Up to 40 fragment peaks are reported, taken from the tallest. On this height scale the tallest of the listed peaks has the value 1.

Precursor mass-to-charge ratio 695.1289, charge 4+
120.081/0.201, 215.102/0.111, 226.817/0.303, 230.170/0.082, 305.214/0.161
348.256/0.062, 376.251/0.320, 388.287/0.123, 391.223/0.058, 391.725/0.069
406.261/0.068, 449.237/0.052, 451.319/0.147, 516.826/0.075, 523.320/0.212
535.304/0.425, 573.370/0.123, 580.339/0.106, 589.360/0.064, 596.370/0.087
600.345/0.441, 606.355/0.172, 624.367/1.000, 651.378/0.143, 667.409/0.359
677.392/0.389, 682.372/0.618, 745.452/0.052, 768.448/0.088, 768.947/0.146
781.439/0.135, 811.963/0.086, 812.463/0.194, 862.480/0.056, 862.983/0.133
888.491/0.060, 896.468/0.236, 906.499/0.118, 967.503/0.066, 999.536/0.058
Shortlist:
* (+304.21)-TEFVDASTSFNELK(+304.21)PSALGR [99%]
Chemical formula: C111[13C]14H199N27[15N]4O39 | Calculated mass: 2776.4893 Da | Precursor error: -1.0 ppm | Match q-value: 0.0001 | Protein's organism: Bdellovibrio bacteriovorus | Measured neutral mass: 2776.486 Da | Residues the ladder does not order: F10-E12, P15-R20
Peak identities: 600.345 (y6), 516.826 (y7++), 573.370 (y8++), 768.448 (y11++), 811.963 (y12++), 862.480 (y13++), 406.261 (b1), 535.304 (b2), 682.372 (b3), 781.439 (b4), 896.468 (b5), 967.503 (b6), 120.081 (immonium F), 305.214 (cleaved tag), 768.947 (y11++ isotope)

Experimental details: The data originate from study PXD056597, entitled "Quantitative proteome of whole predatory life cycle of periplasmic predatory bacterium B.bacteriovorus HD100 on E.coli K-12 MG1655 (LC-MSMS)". organism=Bdellovibrio bacteriovorus HD100. The sample: strain: HD100 and K-12 MG1655; material: cell pellet; genotype: wild type; medium: Ca/HEPES buffer. Proteins were proteolysed with trypsin. Instrument | Orbitrap Fusion Lumos.